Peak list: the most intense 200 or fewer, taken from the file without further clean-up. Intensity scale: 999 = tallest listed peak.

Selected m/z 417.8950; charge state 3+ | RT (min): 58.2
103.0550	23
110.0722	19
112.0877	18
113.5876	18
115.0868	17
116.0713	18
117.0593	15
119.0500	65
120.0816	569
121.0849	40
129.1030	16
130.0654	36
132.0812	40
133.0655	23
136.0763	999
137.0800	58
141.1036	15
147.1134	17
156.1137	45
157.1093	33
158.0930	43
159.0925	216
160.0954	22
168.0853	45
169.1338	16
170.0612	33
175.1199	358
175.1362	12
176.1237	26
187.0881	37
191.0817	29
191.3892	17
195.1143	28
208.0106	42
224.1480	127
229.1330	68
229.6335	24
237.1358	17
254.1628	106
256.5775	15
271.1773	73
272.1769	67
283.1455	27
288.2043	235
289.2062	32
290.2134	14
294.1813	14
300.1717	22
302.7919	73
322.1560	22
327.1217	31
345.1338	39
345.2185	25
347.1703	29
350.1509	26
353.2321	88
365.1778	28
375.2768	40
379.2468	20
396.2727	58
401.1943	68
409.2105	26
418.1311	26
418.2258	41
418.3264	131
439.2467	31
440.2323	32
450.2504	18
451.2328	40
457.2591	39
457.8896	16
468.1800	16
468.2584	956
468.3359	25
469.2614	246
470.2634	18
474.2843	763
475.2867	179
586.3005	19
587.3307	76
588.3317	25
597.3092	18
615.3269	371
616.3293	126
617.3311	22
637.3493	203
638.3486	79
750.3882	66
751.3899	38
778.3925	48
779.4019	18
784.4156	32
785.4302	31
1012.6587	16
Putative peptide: RPVDFYWLR
Estimated confidence: 99%
Modifications: none
Formula: C61H86N16O13
Theoretical neutral mass: 1250.6560 Da
Precursor error: +5.7 ppm
Bond coverage: 7 of 8
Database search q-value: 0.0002
Protein: Mitochondrial ribosomal protein S30 (Mrps30, A0A8I6AUY4)
Position in protein: 196-204
Measured neutral mass: 1250.663 Da
Stretches of unproven order: R1-P2
Peak assignments:
175.1199: y1
288.2043: y2
474.2843: y3
637.3493: y4
784.4156: y5
254.1628: b2
353.2321: b3
468.2584: b4
615.3269: b5
778.3925: b6
157.1093: y1-H2O
158.0930: y1-NH3
271.1773: y2-NH3
457.2591: y3-NH3
229.1330: y3-NH3 2+
237.1358: b2-NH3
450.2504: b4-H2O
451.2328: b4-NH3
587.3307: a5
272.1769: internal WL-CO
300.1717: internal WL
322.1560: internal YW-CO
350.1509: internal YW
112.0877: immonium R-NH3
120.0816: immonium F
136.0763: immonium Y
159.0925: immonium W
121.0849: immonium F isotope
137.0800: immonium Y isotope
160.0954: immonium W isotope
176.1237: y1 isotope
229.6335: y3-NH3 2+ isotope
289.2062: y2 isotope
469.2614: b4 isotope
470.2634: b4 2nd isotope
475.2867: y3 isotope
588.3317: a5 isotope
616.3293: b5 isotope
617.3311: b5 2nd isotope
638.3486: y4 isotope
779.4019: b6 isotope

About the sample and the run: The study covers Mus musculus and Rattus norvegicus. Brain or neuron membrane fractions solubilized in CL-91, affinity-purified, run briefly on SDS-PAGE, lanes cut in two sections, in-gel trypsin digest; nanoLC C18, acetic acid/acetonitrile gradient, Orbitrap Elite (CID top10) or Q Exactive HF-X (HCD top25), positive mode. The protein sample was treated with trypsin for digestion. How were the ions fragmented? By HCD.